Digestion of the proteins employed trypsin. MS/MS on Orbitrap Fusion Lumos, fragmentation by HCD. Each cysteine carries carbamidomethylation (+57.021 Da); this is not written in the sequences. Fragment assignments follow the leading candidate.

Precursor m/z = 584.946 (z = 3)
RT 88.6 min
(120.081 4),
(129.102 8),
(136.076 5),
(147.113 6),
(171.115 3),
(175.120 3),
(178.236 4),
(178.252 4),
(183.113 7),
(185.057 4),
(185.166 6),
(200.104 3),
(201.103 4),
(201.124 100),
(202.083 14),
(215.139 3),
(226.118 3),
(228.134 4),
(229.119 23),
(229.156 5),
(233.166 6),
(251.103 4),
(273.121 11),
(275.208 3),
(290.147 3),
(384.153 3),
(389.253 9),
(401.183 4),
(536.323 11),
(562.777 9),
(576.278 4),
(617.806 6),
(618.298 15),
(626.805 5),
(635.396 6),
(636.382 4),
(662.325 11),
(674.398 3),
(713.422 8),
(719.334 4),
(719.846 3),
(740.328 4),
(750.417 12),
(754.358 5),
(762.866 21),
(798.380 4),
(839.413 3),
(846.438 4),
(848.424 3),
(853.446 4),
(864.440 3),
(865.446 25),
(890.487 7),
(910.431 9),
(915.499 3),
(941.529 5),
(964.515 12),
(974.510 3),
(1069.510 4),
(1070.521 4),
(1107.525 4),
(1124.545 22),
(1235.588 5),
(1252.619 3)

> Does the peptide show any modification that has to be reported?
No, nothing to report.

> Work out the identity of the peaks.
mz,ion
120.08,imm F
129.10,y1-H2O
147.11,y1
200.10,internal AQ
201.12,a2
202.08,internal SN
229.12,b2
273.12,internal SNA
275.21,y2
389.25,y3
401.18,internal SNAQ
536.32,y4
562.78,y9^2+
617.81,y10-H2O^2+
618.30,y10-NH3^2+
626.81,y10^2+
635.40,y5
662.33,y11^2+
750.42,y6
754.36,y13-NH3^2+
762.87,y13^2+
848.42,y7-NH3
865.45,y7
964.52,y8
1107.53,y9-NH3
1124.55,y9
1235.59,y10-NH3

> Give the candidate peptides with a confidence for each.
DLSNAQCVDDVFNKK (very strong)